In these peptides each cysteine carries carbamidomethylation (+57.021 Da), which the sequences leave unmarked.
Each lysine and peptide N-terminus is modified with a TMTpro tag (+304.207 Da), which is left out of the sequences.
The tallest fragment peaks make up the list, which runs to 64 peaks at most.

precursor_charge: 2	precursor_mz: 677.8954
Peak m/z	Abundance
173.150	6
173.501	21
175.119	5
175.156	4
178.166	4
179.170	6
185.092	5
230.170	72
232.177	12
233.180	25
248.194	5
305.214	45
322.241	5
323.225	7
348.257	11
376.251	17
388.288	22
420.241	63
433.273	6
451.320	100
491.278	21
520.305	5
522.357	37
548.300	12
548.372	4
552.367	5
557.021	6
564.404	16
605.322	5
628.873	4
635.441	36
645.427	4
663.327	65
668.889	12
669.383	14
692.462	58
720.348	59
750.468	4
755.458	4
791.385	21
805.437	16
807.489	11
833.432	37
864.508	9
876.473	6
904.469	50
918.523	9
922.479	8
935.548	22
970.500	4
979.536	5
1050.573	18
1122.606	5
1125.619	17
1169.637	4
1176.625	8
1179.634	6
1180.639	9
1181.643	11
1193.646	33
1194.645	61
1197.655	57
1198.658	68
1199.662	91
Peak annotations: 305.21 -> whole tag, 348.26 -> a1, 376.25 -> b1, 451.32 -> y1, 491.28 -> b2, 564.40 -> y2, 605.32 -> b3, 635.44 -> y3, 668.89 -> precursor-H2O++, 669.38 -> precursor-NH3++, 720.35 -> b4, 750.47 -> y4, 791.39 -> b5, 864.51 -> y5, 876.47 -> a6, 904.47 -> b6, 979.54 -> y6
Candidate: ADNDALK, 99%
Chemical formula: C46[13C]14H101N11[15N]4O19
From protein: RAS guanyl-releasing protein 1 (Rasgrp1, Q9R1K8)
Organism: Rattus norvegicus

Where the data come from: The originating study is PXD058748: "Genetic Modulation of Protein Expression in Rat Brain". The sample derives from Rattus norvegicus. Experimental condition: material: whole brain. For digestion, trypsin was used. Fragmentation by HCD; spectra measured on Orbitrap Fusion.